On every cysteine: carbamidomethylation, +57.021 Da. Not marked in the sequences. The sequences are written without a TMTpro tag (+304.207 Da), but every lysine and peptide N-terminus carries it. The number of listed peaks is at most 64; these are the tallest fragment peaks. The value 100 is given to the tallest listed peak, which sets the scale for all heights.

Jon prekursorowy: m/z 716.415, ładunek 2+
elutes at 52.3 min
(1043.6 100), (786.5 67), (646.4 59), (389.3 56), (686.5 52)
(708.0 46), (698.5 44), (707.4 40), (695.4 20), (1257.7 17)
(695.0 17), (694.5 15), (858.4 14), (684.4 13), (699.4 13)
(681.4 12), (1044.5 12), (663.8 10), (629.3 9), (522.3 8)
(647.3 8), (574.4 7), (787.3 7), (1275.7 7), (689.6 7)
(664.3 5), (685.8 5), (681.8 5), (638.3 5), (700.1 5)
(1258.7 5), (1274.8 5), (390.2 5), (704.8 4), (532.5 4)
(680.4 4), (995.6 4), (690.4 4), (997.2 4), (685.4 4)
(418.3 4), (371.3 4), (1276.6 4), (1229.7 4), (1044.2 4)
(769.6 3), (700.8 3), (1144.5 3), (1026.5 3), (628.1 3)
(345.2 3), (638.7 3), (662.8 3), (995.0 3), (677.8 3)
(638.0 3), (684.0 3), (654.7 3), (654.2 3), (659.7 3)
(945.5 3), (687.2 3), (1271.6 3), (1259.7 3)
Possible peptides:
1) LRPDAADTLR (0.98)
Chemical formula: C55[13C]7H107N17[15N]2O19; Intensity explained: 53%; Neutral mass: 1430.815 Da
Fragment annotation:
y3 389.3
y6 646.4
y8 858.4
b1 418.3
b2 574.4
b4 786.5
b7 1043.6
b7++ 522.3
b8 1144.5
b9 1257.7
y3-H2O 371.3
y6-NH3 629.3
b4-NH3 769.6
b7-NH3 1026.5
a9 1229.7
prec-H2O++ 707.4
y3 isotope 390.2
y6 isotope 647.3
b4 isotope 787.3
b9 isotope 1258.7

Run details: Sample origin: Streptomyces formicae. The sample: material: whole-cell biomass; medium: SFM agar; time: 5 days growth. Peptides were produced with trypsin as the protease. Run on Orbitrap Eclipse, fragmented with CID. Fragment masses are of low resolution, good to about 0.5 m/z.